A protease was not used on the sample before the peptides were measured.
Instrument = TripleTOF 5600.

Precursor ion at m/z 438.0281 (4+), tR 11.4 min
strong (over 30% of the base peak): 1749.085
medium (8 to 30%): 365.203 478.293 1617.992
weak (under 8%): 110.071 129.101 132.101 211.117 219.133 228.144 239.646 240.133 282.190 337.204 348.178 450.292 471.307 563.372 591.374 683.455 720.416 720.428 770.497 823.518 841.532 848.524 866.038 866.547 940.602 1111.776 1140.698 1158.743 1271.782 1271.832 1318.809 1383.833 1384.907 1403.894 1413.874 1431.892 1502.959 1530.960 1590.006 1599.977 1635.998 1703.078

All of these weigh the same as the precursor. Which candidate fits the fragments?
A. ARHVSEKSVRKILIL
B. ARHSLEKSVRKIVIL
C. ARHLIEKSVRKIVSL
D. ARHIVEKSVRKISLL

Answer: C
The b and y ion matches total 5 for A, 5 for B, 16 for C and 8 for D.

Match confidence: 0.99
Fragment annotation: 110.071 = immonium H, 132.101 = y1, 211.117 = b2-NH3, 219.133 = y2, 228.144 = b2, 239.646 = b4++, 337.204 = a3, 348.178 = b3-NH3, 365.203 = b3, 450.292 = a4, 471.307 = internal KSVR, 478.293 = b4, 563.372 = a5, 591.374 = b5, 720.416 = b6, 848.524 = b7, 1140.698 = y10-H2O, 1158.743 = y10, 1271.782 = y11, 1318.809 = b11, 1384.907 = y12, 1403.894 = a12, 1413.874 = b12-H2O, 1431.892 = b12, 1502.959 = a13, 1530.960 = b13, 1590.006 = a14, 1599.977 = b14-H2O, 1617.992 = b14, 1749.085 = parent